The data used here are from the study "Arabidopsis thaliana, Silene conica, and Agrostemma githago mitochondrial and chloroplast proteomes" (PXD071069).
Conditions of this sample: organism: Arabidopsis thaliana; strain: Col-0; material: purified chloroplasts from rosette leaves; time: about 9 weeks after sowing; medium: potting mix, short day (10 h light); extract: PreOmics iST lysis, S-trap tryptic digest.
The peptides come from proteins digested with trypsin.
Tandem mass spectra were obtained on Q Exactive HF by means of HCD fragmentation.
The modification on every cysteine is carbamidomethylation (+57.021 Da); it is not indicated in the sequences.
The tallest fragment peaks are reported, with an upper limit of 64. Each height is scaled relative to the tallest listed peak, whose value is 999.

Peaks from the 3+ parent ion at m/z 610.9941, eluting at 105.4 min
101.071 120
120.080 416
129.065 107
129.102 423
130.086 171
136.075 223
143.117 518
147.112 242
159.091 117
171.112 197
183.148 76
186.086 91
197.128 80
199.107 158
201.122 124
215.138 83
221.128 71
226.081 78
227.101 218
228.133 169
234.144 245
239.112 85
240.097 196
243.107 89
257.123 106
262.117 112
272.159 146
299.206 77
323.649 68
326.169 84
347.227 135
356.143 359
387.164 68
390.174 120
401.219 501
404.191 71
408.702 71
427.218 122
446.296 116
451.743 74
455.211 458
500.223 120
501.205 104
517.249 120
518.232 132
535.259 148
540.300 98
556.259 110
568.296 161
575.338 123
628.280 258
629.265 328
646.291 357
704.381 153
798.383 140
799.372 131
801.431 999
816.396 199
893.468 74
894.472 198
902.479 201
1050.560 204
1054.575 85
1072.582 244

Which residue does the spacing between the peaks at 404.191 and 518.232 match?
Observed 114.041, residue mass 114.043, matched to asparagine (N).

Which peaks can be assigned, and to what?
101.07 -> a1+ | 120.08 -> imm. F | 129.10 -> y1-H2O+ | 130.09 -> y1-NH3+ | 143.12 -> internal IG-CO | 147.11 -> y1+ | 171.11 -> internal IG | 199.11 -> internal TP | 201.12 -> internal IS | 215.14 -> y4-NH3++ | 227.10 -> internal PE | 234.14 -> y2+ | 239.11 -> b2-H2O+ | 240.10 -> b2-NH3+ | 243.11 -> internal NQ | 257.12 -> b2+ | 262.12 -> internal FN | 272.16 -> internal GLT | 347.23 -> y3+ | 356.14 -> internal PEE | 387.16 -> b3-NH3+ | 390.17 -> internal QFN | 401.22 -> y7++ | 404.19 -> b3+ | 446.30 -> y4+ | 451.74 -> y8++ | 455.21 -> internal PEEV | 500.22 -> b4-H2O+ | 501.21 -> b4-NH3+ | 518.23 -> b4+ | 568.30 -> internal PEEVI | 575.34 -> y5+ | 628.28 -> b5-H2O+ | 629.27 -> b5-NH3+ | 646.29 -> b5+ | 704.38 -> y6+ | 798.38 -> b7-H2O+ | 799.37 -> b7-NH3+ | 801.43 -> y7+ | 816.40 -> b7+ | 902.48 -> y8+ | 1054.58 -> y10-H2O+ | 1072.58 -> y10+

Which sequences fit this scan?
QQFNQIGLTPEEVISK
ID confidence: near certain
Other possibilities: none

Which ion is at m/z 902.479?
m/z 902.479 is identified as y8+, representing the last 8 residues (TPEEVISK), charge 1+.

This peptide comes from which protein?
Protein TIC 40, chloroplastic (TIC40, Q9FMD5, Arabidopsis thaliana), residues 377 to 392; the same sequence is also encoded elsewhere (other genes: 2).